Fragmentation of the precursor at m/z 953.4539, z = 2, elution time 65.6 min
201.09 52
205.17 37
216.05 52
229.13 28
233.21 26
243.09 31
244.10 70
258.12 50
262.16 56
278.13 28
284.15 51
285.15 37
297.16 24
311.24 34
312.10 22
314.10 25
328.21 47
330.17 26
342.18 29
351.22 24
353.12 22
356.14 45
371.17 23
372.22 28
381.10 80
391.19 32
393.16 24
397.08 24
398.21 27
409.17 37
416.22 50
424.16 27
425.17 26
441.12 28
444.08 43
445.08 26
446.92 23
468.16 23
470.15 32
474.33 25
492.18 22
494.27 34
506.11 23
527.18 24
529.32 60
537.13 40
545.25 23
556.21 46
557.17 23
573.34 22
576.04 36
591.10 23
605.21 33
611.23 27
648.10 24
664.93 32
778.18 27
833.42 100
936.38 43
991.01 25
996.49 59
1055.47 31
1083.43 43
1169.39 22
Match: TVGWFTSMYPMVLDMK
Assignment confidence: 0.99
Mods: none | Molecular formula: C88H132N18O23S3 | Calculated monoisotopic mass: 1904.8875 Da | Precursor error: +3.0 ppm | Share of listed intensity explained: 23% | Backbone bonds with an ion: 9 of 15 | Observed mass: 1904.893 Da | Stretches of unproven order: T1-V2, F5-M8, P10-M11, M15-K16
What each peak is: 833.42 y7 | 996.49 y8 | 201.09 b2 | 416.22 a4 | 258.12 b3 | 444.08 b4 | 605.21 y5 | 1055.47 b9-H2O | 278.13 y2 | 393.16 y3 | 506.11 y4 | 573.34 b5-H2O

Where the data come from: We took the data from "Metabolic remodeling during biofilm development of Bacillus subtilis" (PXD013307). The sample analysed here came from Bacillus subtilis subsp. subtilis NCIB 3610 = ATCC 6051 = DSM 10. Experimental condition: strain: NCIB 3610; material: pellicle biofilm cells; time: 32 h. Digestion: trypsin. Fragmentation by HCD. MS2 resolution: low (0.5 m/z tolerance).